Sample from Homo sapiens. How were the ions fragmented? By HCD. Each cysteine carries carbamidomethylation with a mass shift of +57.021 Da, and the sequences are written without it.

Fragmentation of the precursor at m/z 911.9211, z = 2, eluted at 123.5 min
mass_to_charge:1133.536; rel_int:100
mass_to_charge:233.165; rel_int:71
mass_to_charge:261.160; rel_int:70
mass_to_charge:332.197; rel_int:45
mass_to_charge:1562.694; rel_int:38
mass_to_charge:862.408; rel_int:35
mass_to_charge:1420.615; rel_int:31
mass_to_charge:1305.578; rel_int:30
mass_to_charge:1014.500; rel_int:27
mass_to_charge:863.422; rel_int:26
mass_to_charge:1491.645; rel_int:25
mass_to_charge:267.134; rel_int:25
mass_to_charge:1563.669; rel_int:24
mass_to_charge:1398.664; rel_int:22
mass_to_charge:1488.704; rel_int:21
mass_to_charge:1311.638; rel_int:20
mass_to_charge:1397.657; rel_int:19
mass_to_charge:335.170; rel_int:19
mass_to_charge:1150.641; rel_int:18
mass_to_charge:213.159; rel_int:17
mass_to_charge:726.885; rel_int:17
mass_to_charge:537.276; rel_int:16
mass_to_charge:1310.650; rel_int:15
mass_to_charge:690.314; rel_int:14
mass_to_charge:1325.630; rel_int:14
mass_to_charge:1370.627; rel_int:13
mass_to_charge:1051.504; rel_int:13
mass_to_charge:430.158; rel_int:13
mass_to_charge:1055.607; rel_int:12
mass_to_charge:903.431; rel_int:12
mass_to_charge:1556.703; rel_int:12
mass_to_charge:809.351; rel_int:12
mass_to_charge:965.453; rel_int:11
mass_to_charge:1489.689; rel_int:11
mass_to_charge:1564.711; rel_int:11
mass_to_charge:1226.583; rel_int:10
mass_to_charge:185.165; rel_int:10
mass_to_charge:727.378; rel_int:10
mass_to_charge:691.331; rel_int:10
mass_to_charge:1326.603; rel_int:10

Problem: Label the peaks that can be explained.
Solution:
267.134 → y2
809.351 → y7
965.453 → y8
1133.536 → y10
1305.578 → y12
1420.615 → y13
1491.645 → y14
1562.694 → y15
261.160 → b2
332.197 → b3
690.314 → b7
1014.500 → b10
1226.583 → b12
1370.627 → b14
1556.703 → b15
233.165 → a2
537.276 → internal PARPD

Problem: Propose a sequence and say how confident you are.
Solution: FLAADGDPARPDGSWTF 0.99